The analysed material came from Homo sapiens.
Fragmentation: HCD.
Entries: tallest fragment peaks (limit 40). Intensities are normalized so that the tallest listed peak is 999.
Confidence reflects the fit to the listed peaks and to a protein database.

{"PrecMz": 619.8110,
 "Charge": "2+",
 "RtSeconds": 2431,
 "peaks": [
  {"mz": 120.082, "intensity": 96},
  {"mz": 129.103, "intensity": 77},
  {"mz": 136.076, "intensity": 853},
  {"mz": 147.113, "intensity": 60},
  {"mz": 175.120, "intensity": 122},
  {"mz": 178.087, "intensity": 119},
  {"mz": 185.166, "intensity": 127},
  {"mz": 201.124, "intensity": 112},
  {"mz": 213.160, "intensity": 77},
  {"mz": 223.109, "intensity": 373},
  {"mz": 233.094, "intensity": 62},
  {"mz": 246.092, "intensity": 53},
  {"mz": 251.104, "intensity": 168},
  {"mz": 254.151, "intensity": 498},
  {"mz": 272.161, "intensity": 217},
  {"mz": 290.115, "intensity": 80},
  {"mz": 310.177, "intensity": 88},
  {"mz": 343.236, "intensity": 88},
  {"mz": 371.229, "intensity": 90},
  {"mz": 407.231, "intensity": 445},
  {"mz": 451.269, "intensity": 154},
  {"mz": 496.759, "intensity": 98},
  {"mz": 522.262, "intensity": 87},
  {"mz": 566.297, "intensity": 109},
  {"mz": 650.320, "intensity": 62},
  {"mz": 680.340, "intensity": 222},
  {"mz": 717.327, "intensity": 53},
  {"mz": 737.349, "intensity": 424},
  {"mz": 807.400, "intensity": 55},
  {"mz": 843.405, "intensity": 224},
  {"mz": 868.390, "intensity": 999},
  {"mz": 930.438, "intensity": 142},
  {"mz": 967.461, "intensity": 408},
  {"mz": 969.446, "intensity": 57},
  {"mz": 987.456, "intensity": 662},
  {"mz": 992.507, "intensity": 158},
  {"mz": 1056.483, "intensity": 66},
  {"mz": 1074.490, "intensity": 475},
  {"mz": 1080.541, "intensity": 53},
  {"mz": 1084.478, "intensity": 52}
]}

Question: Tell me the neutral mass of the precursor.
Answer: Taking the proton mass 1.00728 off the m/z and then multiplying by 2 gives 1237.607 Da.

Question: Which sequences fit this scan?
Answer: ASLVMSQDPYK
Assignment confidence: 99%
Close rivals: none found

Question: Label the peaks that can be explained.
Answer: {"868.390": "y7", "136.076": "imm Y", "254.151": "b3-H2O", "1074.490": "b10-H2O", "407.231": "y3", "737.349": "y6", "967.461": "y8", "272.161": "b3", "185.166": "internal LV-CO", "201.124": "internal SL", "371.229": "b4", "343.236": "a4", "310.177": "y2", "522.262": "y4", "213.160": "internal LV", "129.103": "y1-H2O", "650.320": "y5", "147.113": "y1", "1080.541": "y9"}